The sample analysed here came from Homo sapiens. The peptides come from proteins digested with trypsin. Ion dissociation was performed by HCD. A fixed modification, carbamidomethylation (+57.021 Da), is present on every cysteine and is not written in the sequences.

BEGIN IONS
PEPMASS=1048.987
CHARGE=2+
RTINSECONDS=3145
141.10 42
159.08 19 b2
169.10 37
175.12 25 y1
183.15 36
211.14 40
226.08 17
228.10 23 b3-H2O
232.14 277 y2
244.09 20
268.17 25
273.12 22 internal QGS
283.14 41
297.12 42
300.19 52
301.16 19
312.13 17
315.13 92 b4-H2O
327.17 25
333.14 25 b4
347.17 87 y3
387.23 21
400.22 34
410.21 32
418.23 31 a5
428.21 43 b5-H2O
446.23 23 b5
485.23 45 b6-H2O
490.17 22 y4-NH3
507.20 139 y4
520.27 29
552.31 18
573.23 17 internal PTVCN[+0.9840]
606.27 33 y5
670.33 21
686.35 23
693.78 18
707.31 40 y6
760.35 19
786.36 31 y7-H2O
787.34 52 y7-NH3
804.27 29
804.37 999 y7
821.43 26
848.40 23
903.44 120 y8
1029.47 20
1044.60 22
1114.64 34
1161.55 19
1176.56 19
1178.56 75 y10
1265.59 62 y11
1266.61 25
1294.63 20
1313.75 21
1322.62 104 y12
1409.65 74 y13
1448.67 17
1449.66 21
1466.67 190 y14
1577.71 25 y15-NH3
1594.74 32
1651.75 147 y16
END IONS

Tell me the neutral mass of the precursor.
From (m/z − 1.00728) × 2 we get 2095.959 Da.

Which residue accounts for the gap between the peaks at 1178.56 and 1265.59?
It works out to 87.03, which fits serine (S) (residue mass 87.03).

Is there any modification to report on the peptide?
Yes, it is modified: deamidation on N19.

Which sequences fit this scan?
1. ASSSLGQGSGSQFVPTVCN[+0.9840]GR	very high

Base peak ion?
Peak at m/z 804.37, assigned y7: the last 7 residues (PTVCNGR), charge 1+.

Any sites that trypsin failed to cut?
Missed cleavages: none.

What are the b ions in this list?
b2, b4 and b5.